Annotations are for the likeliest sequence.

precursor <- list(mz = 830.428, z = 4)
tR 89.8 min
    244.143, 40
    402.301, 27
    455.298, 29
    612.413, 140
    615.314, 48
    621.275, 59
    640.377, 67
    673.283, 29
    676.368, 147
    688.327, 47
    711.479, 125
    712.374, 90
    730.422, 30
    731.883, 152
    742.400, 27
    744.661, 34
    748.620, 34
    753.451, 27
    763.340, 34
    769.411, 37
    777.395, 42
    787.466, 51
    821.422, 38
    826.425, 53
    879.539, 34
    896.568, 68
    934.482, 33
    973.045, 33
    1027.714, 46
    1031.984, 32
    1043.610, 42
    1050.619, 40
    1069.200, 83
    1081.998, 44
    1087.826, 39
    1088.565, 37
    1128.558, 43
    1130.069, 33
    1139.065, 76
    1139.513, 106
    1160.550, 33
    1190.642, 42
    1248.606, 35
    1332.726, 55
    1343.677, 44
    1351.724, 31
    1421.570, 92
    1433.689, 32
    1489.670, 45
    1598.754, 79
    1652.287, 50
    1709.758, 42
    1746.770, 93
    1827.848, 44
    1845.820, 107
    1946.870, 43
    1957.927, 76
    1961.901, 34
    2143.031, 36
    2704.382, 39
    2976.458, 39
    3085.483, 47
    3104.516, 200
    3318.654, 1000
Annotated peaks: 612.413 -> y5; 711.479 -> y6; 896.568 -> y8; 1043.610 -> y9; 934.482 -> y24+++; 3104.516 -> y27; 1069.200 -> y28+++; 1489.670 -> b13; 1746.770 -> b15; 1845.820 -> b16; 879.539 -> y8-NH3; 1827.848 -> b16-H2O; 2143.031 -> b19-H2O; 3318.654 -> parent
Candidates, best first:
1. LTESSVHDFKTEDQEVITTDFGQVVLRPK | probable
Mods: none; Molecular formula: C146H232N38O50; Theoretical neutral mass: 3317.6780 Da; Matched intensity: 45%; Cleavages seen: 10 of 28; From protein: Sickle tail protein homolog (KIAA1217, Q5T5P2); Location: 1325-1353; Taxon: Homo sapiens; Observed mass: 3317.683 Da; Order not shown by the fragments: E3-S5, V6-D13, Q14-E15, I17-D20, G22-Q23, V25-K29

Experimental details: Sampled organism(s): Homo sapiens. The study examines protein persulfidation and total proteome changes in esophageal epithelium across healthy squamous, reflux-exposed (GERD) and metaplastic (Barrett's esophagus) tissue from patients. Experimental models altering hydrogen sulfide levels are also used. Recorded for this sample: material: esophageal biopsy. enzyme=trypsin. Instrument: timsTOF Pro 2.